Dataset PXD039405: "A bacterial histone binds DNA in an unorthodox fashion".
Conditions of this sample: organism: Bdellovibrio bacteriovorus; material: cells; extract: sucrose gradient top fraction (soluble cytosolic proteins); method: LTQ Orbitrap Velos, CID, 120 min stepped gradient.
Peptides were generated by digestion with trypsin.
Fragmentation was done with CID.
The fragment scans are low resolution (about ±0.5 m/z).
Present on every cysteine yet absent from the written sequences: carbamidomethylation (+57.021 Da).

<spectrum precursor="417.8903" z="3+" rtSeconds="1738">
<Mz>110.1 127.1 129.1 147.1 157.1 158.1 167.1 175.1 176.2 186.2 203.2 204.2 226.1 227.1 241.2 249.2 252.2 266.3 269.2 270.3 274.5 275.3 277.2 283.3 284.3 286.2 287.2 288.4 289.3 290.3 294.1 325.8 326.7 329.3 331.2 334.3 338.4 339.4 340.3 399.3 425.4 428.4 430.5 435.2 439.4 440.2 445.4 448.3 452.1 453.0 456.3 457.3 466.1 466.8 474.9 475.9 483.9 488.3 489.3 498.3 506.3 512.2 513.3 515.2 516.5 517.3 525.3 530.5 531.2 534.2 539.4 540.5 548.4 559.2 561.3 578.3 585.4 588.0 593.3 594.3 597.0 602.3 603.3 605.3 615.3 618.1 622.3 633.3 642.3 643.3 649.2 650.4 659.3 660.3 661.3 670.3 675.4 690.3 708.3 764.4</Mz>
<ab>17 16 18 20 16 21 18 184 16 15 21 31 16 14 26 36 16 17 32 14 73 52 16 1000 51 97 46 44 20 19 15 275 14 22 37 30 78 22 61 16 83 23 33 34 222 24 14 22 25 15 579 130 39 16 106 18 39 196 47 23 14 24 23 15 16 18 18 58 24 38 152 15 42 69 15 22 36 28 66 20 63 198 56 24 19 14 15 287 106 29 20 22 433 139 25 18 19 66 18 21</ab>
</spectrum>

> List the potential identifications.
1. REIGHGNLAER (prob. 0.99)

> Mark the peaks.
456.3 is b4 | 659.3 is y6 | 633.3 is b6-NH3 | 325.8 is b6^2+ | 439.4 is b8^2+ | 602.3 is y5 | 488.3 is y4 | 175.1 is y1 | 539.4 is b10^2+ or y10-H2O^2+ | 660.3 is y6 M+1 | 457.3 is b4 M+1 | 642.3 is y6-NH3 | 474.9 is b9^2+ or y9-H2O^2+ | 286.2 is b2 | 593.3 is b5 | 603.3 is y5 M+1 | 489.3 is y4 M+1 | 548.4 is y10^2+ | 483.9 is y9^2+ | 269.2 is b2-NH3 | 643.3 is y6-NH3 M+1 | 650.4 is b6 | 158.1 is y1-NH3 | 764.4 is b7 | 594.3 is b5 M+1

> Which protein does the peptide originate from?
Polyribonucleotide nucleotidyltransferase (pnp, Q8F7J8, Leptospira interrogans), residues 398 to 408; the same sequence is also encoded elsewhere (other genes: 1).

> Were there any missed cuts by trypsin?
After R1; 1 in total.

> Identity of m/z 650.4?
That peak, m/z 650.4, is b6: the first 6 residues (REIGHG), charge 1+.